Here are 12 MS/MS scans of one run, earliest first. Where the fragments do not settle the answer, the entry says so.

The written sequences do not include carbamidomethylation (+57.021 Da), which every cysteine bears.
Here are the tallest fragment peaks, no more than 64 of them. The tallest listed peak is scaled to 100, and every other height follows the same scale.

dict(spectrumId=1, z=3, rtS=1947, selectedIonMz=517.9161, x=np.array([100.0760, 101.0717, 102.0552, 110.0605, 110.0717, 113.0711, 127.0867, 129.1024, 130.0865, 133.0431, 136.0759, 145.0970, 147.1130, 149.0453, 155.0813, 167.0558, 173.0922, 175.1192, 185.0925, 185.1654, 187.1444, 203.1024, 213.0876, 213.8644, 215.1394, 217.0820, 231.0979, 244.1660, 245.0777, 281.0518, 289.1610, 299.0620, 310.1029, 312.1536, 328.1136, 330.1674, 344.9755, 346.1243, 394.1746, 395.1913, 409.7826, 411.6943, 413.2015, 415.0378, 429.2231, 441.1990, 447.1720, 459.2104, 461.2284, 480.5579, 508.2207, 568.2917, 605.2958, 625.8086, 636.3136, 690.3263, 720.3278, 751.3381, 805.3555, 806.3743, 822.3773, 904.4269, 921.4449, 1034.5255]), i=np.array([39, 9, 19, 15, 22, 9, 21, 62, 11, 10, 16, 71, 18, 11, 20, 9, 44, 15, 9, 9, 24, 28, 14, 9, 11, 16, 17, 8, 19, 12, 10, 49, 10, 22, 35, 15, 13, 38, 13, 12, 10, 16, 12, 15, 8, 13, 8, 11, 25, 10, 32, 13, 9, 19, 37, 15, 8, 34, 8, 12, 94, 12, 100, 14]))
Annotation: no assignments
Best candidate: unknown

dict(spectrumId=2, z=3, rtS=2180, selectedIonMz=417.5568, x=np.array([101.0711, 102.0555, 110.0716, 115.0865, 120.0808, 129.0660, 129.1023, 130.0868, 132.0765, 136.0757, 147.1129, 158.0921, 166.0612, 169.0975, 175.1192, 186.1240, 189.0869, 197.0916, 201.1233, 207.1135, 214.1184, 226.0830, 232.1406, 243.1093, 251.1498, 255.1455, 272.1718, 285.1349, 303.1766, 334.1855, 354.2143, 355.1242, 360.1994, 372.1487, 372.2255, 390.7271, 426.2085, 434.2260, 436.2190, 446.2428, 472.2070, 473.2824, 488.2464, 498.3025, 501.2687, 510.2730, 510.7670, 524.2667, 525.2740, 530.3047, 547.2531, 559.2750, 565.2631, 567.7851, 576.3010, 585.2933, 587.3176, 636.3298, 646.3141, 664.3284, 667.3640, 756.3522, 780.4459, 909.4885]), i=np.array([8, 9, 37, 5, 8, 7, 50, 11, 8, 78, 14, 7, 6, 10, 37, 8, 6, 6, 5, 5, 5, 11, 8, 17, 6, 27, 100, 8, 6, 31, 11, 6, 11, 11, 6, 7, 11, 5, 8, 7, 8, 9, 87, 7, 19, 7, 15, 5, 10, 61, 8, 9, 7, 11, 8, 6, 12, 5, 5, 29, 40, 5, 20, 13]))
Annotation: 101.0711 imm(Q), 102.0555 imm(E), 110.0716 imm(H), 158.0921 y1-NH3, 175.1192 y1, 186.1240 a2, 197.0916 b2-NH3, 214.1184 b2, 232.1406 y2, 334.1855 y6^2, 360.1994 y3, 372.1487 NQE internal, 390.7271 y7^2, 446.2428 b8^2, 473.2824 y4, 510.2730 b9^2, 510.7670 y9-NH3^2, 530.3047 y5, 567.7851 y10-NH3^2, 576.3010 y10^2, 667.3640 y6, 780.4459 y7, 909.4885 y8
Best candidate: VNQELHGIQGR (prob. 0.75)

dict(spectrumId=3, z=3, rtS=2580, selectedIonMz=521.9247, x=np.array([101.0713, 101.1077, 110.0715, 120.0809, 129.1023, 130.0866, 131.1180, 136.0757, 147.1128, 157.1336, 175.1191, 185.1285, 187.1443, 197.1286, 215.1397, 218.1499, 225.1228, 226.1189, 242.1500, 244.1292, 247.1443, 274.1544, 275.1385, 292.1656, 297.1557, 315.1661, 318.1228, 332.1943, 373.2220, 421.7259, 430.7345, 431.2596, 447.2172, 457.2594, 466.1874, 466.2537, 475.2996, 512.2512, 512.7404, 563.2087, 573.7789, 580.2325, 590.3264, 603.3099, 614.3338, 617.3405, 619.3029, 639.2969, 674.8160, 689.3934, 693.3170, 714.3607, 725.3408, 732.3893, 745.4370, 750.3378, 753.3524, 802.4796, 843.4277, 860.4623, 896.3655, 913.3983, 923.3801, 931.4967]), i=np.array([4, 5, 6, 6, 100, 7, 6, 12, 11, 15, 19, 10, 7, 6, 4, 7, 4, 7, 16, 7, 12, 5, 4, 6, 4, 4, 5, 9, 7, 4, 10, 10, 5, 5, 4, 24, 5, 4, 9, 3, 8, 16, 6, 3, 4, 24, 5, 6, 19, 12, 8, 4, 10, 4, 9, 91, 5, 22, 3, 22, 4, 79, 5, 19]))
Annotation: 101.0713 imm(Q), 175.1191 y1, 187.1443 a2, 197.1286 b2-H2O, 215.1397 b2, 573.7789 y9^2, 639.2969 y10^2, 674.8160 y11^2, 725.3408 y12^2
Best candidate: LTAMSQQDEERVR at M+1 (prob. 0.90)
Theoretical neutral mass: 1561.7519 Da

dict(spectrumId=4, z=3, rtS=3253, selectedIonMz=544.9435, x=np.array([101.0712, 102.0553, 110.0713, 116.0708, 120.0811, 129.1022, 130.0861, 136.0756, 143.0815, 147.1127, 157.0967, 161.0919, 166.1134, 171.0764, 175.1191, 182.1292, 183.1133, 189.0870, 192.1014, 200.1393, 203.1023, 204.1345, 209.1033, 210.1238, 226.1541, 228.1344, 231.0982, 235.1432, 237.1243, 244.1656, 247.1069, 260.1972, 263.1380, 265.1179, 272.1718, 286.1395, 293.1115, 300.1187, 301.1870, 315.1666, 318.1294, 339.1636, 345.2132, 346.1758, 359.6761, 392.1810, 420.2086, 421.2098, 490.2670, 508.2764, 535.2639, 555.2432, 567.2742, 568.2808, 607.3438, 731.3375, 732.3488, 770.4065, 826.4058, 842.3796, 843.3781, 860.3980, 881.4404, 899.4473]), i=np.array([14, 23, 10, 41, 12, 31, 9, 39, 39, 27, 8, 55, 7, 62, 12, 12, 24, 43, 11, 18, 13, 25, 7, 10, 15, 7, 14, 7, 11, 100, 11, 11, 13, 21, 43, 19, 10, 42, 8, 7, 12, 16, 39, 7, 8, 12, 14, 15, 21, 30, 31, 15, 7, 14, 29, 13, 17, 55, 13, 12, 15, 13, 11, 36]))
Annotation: 102.0553 imm(E), 166.1134 y2^2, 175.1191 y1, 359.6761 y5^2
Best candidate: IRDLVAMDEEERR at M+1 (prob. 0.25) / TKTNPKTSPEQSGEK at M+1 (prob. 0.05)
The evidence is split between these peptides.

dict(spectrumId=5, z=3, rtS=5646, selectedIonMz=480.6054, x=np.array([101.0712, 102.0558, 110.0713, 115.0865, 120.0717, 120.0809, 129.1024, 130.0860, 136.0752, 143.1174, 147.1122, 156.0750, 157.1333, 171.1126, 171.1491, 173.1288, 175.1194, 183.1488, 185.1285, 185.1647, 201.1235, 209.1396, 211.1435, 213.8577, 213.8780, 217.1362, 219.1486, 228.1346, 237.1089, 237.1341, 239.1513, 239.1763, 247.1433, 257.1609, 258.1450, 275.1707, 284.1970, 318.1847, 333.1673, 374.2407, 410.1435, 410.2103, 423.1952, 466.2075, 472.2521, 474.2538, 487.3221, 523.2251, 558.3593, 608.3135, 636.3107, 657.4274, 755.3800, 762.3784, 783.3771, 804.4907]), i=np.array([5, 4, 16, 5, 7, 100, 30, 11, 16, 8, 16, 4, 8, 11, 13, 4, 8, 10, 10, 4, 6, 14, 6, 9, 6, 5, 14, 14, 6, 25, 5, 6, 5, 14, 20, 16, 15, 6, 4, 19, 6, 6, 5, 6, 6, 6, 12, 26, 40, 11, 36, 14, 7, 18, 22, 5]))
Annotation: 101.0712 imm(Q), 110.0713 imm(H), 120.0809 imm(F), 129.1024 y1-H2O, 130.0860 y1-NH3, 143.1174 GL-CO internal, 147.1122 y1, 157.1333 AL-CO internal, 171.1126 GL internal, 185.1285 AL internal, 209.1396 a2, 219.1486 FV-CO internal, 228.1346 VQ internal, 237.1341 b2, 247.1433 FV internal, 257.1609 y2-H2O, 258.1450 y2-NH3, 275.1707 y2, 284.1970 VAL internal, 333.1673 b3-H2O, 374.2407 y3, 466.2075 b4, 487.3221 y4, 523.2251 b5, 558.3593 y5, 608.3135 a6, 636.3107 b6, 657.4274 y6, 755.3800 a7, 783.3771 b7, 804.4907 y7
Best candidate: HVNN(deam)GLFVALVQK (prob. 0.90) / HVN(deam)NGLFVALVQK (prob. 0.05)
These differ only in where the modification sits.
Theoretical neutral mass: 1438.7932 Da

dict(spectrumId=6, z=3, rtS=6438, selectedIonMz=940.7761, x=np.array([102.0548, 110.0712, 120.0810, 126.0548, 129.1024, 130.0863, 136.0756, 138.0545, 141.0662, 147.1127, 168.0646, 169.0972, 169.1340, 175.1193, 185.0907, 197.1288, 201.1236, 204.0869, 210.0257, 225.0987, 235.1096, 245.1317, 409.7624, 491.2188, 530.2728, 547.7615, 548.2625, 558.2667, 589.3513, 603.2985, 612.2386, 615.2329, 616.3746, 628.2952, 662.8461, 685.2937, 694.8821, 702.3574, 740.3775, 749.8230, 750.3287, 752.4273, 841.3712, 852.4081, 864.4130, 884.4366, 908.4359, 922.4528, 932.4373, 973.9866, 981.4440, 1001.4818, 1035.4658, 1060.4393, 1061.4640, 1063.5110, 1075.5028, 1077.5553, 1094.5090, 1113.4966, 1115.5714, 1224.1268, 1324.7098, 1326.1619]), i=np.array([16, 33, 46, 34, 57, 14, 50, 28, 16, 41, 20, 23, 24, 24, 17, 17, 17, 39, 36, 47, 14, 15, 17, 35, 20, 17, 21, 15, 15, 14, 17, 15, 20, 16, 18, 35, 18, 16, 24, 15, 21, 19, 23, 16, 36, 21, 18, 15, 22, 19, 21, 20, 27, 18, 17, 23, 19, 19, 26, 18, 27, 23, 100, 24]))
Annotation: 102.0548 imm(E), 110.0712 imm(H), 129.1024 y1-H2O, 130.0863 y1-NH3, 136.0756 imm(Y), 147.1127 y1, 225.0987 b2, 491.2188 b8^2, 547.7615 b9^2, 548.2625 b9^2 iso1, 589.3513 y5, 685.2937 b11^2, 749.8230 b12^2, 750.3287 b12^2 iso1, 752.4273 y6, 852.4081 b7, 981.4440 b8, 1094.5090 b9
Best candidate: SHQERVDEICDELDNNLYTEVIK at M+1 (prob. 0.80)

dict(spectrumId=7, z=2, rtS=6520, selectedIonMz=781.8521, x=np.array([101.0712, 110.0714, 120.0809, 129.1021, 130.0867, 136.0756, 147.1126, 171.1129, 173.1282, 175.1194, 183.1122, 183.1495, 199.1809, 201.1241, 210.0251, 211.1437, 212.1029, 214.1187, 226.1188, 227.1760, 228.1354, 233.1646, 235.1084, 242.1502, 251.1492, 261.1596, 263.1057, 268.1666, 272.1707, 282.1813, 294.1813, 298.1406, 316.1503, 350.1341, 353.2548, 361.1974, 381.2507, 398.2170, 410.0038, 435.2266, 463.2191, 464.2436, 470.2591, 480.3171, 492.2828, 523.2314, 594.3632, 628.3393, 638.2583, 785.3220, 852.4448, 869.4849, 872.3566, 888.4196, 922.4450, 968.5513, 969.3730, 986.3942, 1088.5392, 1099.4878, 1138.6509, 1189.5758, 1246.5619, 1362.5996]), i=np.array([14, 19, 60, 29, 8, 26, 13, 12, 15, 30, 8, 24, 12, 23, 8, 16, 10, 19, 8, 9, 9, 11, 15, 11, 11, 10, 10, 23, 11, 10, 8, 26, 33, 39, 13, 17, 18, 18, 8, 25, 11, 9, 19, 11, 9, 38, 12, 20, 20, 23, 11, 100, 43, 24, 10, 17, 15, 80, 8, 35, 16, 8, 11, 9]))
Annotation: 120.0809 imm(F), 173.1282 a2, 175.1194 y1, 183.1122 b2-H2O, 201.1241 b2, 298.1406 b3-H2O, 316.1503 b3, 350.1341 SDF internal, 435.2266 a4, 463.2191 b4, 523.2314 y4, 638.2583 y5, 785.3220 y6, 872.3566 y7, 969.3730 y8-NH3, 986.3942 y8, 1099.4878 y9, 1246.5619 y10
Best candidate: ISDFLNSFDTSCR at M+1 (prob. 0.99)
Theoretical neutral mass: 1560.6879 Da

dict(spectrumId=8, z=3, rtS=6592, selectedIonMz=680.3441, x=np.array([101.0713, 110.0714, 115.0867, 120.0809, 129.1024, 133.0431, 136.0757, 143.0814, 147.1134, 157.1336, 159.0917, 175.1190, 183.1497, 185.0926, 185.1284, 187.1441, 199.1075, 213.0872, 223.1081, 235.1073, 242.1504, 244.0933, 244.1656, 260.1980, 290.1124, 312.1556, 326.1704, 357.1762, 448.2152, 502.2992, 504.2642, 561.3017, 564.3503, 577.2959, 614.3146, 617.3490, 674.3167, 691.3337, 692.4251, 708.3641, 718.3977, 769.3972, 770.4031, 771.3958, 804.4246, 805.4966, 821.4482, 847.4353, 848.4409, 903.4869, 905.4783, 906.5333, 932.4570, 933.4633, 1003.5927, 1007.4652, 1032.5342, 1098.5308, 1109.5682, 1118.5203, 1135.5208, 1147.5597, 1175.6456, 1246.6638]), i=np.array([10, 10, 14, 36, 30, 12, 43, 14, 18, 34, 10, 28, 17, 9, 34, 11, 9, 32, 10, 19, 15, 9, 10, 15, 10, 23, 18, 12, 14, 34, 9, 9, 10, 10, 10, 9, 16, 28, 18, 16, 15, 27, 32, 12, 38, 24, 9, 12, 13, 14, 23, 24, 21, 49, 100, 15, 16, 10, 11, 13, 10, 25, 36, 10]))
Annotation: 101.0713 imm(Q), 129.1024 y1-H2O, 133.0431 imm(C(cam)), 136.0757 imm(Y), 147.1134 y1, 260.1980 y2, 504.2642 y4, 577.2959 b5, 617.3490 y5, 674.3167 b6-NH3, 691.3337 b6, 718.3977 y6, 804.4246 b7, 847.4353 y7, 848.4409 y7 iso1, 903.4869 b8, 1007.4652 y8, 1118.5203 y9-NH3, 1135.5208 y9
Best candidate: KGDYLNLVQCETLEDLK at M+1 (prob. 0.99)
Theoretical neutral mass: 2037.0089 Da

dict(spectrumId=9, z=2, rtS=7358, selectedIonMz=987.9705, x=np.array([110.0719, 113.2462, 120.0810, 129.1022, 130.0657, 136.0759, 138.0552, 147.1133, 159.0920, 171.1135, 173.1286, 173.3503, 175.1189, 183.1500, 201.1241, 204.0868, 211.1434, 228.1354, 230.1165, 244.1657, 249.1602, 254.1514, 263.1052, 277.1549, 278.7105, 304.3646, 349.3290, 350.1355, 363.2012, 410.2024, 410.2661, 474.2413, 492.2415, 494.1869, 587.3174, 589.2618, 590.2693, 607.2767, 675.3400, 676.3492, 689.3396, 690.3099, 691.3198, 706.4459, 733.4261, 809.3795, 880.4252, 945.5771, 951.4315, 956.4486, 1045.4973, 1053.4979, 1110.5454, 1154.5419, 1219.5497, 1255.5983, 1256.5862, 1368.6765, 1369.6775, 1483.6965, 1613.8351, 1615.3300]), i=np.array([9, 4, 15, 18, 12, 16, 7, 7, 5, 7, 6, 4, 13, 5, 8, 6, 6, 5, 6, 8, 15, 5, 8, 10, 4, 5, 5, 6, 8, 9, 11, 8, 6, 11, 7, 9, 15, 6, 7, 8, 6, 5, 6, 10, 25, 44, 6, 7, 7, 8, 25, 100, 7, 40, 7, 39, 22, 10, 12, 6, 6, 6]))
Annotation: 120.0810 imm(F), 173.1286 a2, 175.1189 y1, 201.1241 b2, 263.1052 FD internal, 350.1355 SFD internal, 363.2012 y3, 474.2413 b5-H2O, 492.2415 b5, 589.2618 b6-H2O, 607.2767 b6, 809.3795 y7, 956.4486 y8, 1053.4979 y9, 1154.5419 y10, 1255.5983 y11, 1368.6765 y12, 1369.6775 y12 iso1, 1483.6965 b14
Best candidate: LSGSFDLTTPFP(ox)GFESTR (prob. 0.70)

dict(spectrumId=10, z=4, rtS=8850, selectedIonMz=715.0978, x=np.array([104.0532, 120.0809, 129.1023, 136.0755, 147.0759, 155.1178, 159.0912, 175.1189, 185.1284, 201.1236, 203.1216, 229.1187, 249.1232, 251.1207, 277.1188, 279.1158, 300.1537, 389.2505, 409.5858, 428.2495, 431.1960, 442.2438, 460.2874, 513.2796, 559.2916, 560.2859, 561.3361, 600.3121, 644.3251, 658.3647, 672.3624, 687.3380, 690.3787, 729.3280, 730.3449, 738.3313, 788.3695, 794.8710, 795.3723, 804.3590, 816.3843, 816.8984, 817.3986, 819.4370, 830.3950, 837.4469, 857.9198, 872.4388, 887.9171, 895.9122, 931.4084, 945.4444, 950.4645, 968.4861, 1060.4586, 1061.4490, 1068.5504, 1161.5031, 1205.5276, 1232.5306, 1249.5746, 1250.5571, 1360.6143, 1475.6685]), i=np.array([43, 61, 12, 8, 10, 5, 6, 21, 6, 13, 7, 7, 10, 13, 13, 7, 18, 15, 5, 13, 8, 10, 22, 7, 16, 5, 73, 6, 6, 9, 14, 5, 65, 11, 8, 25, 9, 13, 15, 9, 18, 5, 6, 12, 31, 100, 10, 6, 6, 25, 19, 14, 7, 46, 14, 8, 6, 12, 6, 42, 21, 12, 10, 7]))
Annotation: 104.0532 imm(M), 120.0809 imm(F), 175.1189 y1, 185.1284 LA internal, 249.1232 FE-CO internal, 251.1207 MF-CO internal, 277.1188 FE internal, 279.1158 MF internal, 389.2505 y3, 442.2438 b4, 460.2874 y4, 513.2796 b5, 561.3361 y5, 600.3121 b6, 672.3624 y6-H2O, 690.3787 y6, 730.3449 b14^2, 819.4370 y7-H2O, 837.4469 y7, 895.9122 b17^2, 945.4444 b18^2, 968.4861 y8
Best candidate: ARVDASGEDETAKD(me)LAM(ox)VMFETATLR (prob. 0.10) / ARVDASGED(me)ETAKDLAM(ox)VMFETATLR (prob. 0.10) / ARVDASGE(me)DETAKDLAM(ox)VMFETATLR (prob. 0.05) / ARVDASGEDE(me)TAKDLAM(ox)VMFETATLR (prob. 0.05)
These differ only in where the modification sits.

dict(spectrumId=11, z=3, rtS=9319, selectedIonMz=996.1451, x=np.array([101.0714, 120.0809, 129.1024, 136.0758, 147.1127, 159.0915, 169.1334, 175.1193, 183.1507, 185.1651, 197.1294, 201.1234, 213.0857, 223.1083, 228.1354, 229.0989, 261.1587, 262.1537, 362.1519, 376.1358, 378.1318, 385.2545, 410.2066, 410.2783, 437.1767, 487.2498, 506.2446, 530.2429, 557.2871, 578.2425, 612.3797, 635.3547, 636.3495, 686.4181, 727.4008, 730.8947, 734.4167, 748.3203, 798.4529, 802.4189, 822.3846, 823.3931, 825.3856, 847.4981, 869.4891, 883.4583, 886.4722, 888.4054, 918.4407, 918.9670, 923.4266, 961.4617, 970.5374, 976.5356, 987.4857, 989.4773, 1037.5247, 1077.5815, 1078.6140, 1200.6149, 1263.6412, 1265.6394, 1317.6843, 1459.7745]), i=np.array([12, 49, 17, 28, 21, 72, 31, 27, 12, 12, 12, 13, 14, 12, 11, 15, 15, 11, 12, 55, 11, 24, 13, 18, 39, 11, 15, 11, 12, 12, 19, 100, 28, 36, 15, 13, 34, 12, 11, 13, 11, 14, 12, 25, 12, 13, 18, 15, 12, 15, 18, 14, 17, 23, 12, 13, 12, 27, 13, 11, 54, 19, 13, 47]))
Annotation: 136.0758 imm(Y), 159.0915 imm(W), 175.1193 y1, 223.1083 a2, 262.1537 y2, 376.1358 M(ox)PM internal, 437.1767 b3, 635.3547 y5, 734.4167 y6, 847.4981 y7, 923.4266 b8, 976.5356 y8, 1077.5815 y9, 1263.6412 y11, 1459.7745 y13
Best candidate: SYWLSTNAPM(ox)PMMPVGETEIVPYISR at M+1 (prob. 0.30) / SYWLSTNAPMPM(ox)MPVGETEIVPYISR at M+1 (prob. 0.30) / SYWLSTNAPMPMM(ox)PVGETEIVPYISR at M+1 (prob. 0.25)
These differ only in where the modification sits.

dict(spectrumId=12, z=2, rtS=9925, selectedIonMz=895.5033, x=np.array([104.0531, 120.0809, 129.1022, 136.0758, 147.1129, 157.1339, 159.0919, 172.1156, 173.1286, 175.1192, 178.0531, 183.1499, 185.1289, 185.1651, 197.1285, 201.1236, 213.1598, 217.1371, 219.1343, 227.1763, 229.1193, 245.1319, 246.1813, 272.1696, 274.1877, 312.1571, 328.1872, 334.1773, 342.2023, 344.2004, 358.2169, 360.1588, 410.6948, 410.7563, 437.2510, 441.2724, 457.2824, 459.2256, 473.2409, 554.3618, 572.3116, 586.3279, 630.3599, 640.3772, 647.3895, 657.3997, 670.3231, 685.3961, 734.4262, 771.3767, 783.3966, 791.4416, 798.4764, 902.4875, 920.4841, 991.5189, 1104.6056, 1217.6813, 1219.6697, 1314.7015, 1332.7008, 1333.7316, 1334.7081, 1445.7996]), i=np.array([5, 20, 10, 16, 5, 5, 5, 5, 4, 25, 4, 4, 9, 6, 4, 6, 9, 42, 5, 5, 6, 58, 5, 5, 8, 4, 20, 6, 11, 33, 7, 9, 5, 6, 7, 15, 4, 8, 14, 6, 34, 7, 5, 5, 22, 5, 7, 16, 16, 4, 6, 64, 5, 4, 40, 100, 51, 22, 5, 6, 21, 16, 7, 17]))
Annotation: 104.0531 imm(M), 136.0758 imm(Y), 157.1339 IA-CO internal, 175.1192 y1, 185.1289 IA internal, 185.1651 IV-CO internal, 201.1236 LD-CO internal, 213.1598 IV internal, 217.1371 a2, 227.1763 LI internal, 229.1193 LD internal, 245.1319 b2, 274.1877 y2, 328.1872 VLD internal, 342.2023 LDL internal, 344.2004 b3, 437.2510 y3, 441.2724 IVLD internal, 457.2824 b4, 572.3116 b5, 630.3599 y5-NH3, 647.3895 y5, 657.3997 a6, 685.3961 b6, 734.4262 y6, 791.4416 y7, 798.4764 b7, 920.4841 y8, 991.5189 y9, 1104.6056 y10, 1217.6813 y11, 1314.7015 y12-H2O, 1445.7996 y13
Best candidate: MIVLDLIAEGSPIYVR at M+1 (prob. 0.99)
Theoretical neutral mass: 1787.9855 Da

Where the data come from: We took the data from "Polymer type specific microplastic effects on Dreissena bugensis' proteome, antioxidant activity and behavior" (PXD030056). The sample originates from Dreissena rostriformis bugensis. Experimental condition: material: digestive gland. The digest was prepared with trypsin. Data were collected on Q Exactive HF-X.